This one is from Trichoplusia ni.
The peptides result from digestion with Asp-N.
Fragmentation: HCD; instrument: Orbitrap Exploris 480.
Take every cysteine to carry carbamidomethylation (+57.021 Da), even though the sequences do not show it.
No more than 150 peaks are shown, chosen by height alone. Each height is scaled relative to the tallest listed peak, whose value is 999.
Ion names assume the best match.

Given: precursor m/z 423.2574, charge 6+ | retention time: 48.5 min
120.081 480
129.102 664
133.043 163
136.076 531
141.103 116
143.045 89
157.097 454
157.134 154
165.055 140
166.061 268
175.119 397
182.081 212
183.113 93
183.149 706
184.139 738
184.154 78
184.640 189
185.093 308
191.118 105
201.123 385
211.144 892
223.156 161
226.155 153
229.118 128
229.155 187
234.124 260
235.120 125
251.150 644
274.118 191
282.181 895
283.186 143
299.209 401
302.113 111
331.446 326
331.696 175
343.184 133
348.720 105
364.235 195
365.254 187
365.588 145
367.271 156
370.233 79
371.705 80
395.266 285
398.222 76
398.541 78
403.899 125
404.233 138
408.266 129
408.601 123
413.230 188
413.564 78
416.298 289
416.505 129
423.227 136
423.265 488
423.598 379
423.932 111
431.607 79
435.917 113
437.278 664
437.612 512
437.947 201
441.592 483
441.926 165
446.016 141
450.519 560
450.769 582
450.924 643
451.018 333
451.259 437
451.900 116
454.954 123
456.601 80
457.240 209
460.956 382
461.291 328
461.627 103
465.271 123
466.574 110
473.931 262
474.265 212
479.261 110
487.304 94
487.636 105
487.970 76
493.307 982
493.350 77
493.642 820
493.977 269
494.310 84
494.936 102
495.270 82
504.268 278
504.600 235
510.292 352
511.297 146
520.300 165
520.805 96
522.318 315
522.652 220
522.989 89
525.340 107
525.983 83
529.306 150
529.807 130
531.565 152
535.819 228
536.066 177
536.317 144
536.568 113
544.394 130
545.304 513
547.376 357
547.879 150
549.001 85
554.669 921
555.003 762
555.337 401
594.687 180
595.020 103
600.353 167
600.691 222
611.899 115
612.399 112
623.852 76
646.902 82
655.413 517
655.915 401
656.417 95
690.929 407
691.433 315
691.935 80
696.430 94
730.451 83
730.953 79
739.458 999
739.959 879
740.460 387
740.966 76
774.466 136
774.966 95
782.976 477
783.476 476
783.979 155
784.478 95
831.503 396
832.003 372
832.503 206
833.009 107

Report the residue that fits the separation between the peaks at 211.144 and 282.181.
The spacing of 71.037 matches alanine (A), whose residue mass is 71.037.

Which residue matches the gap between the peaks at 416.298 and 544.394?
Difference 128.096, in line with lysine (K) (residue mass 128.095).

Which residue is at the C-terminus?
Arginine [R].

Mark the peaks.
| m/z | ion |
|---|---|
| 175.119 | y(1) |
| 416.298 | y(3) |
| 544.394 | y(4) |
| 547.376 | y(8)(2+) |
| 365.254 | y(8)(3+) |
| 611.899 | y(9)(2+) |
| 408.266 | y(9)(3+) |
| 655.413 | y(10)(2+) |
| 437.278 | y(10)(3+) |
| 690.929 | y(11)(2+) |
| 460.956 | y(11)(3+) |
| 739.458 | y(12)(2+) |
| 493.307 | y(12)(3+) |
| 782.976 | y(13)(2+) |
| 522.318 | y(13)(3+) |
| 831.503 | y(14)(2+) |
| 554.669 | y(14)(3+) |
| 600.353 | y(15)(3+) |
| 211.144 | b(2) |
| 282.181 | b(3) |
| 395.266 | b(4) |
| 510.292 | b(5) |
| 529.306 | b(10)(2+) |
| 646.902 | y(10)-NH3(2+) |
| 730.451 | y(12)-H2O(2+) |
| 774.466 | y(13)-NH3(2+) |
| 520.300 | b(10)-H2O(2+) |
| 183.149 | a(2) |
| 367.271 | a(4) |
| 157.097 | internal PS-CO |
| 185.093 | internal PS |
| 201.123 | internal ID-CO |
| 223.156 | internal LH-CO |
| 229.118 | internal ID |
| 235.120 | internal HP |
| 251.150 | internal LH |
| 364.235 | internal LLH |
| 461.291 | internal LLHP |
| 479.261 | internal DLLH |
| 184.154 | a(2) isotope |
| 283.186 | b(3) isotope |
| 365.588 | y(8)(3+) isotope |
| 408.601 | y(9)(3+) isotope |
| 437.612 | y(10)(3+) isotope |
| 437.947 | y(10)(3+) 2nd isotope |
| 493.642 | y(12)(3+) isotope |
| 493.977 | y(12)(3+) 2nd isotope |
| 494.310 | y(12)(3+) 3rd isotope |
| 511.297 | b(5) isotope |
| 520.805 | b(10)-H2O(2+) isotope |
| 522.652 | y(13)(3+) isotope |
| 522.989 | y(13)(3+) 2nd isotope |
| 529.807 | b(10)(2+) isotope |
| 547.879 | y(8)(2+) isotope |
| 555.003 | y(14)(3+) isotope |
| 555.337 | y(14)(3+) 2nd isotope |
| 600.691 | y(15)(3+) isotope |
| 612.399 | y(9)(2+) isotope |
| 655.915 | y(10)(2+) isotope |
| 656.417 | y(10)(2+) 2nd isotope |
| 691.433 | y(11)(2+) isotope |
| 691.935 | y(11)(2+) 2nd isotope |
| 730.953 | y(12)-H2O(2+) isotope |
| 739.959 | y(12)(2+) isotope |
| 740.460 | y(12)(2+) 2nd isotope |
| 740.966 | y(12)(2+) 3rd isotope |
| 774.966 | y(13)-NH3(2+) isotope |
| 783.476 | y(13)(2+) isotope |
| 783.979 | y(13)(2+) 2nd isotope |
| 784.478 | y(13)(2+) 3rd isotope |
| 832.003 | y(14)(2+) isotope |
| 832.503 | y(14)(2+) 2nd isotope |
| 833.009 | y(14)(2+) 3rd isotope |

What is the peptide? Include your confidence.
PLAIDLLHPSPASEKRKHKLKR
Reliability: confident

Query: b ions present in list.
b2, b3, b4, b5 and b10.

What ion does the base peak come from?
The signal at m/z 739.458 corresponds to y(12)(2+), namely the last 12 residues (PASEKRKHKLKR), charge 2+.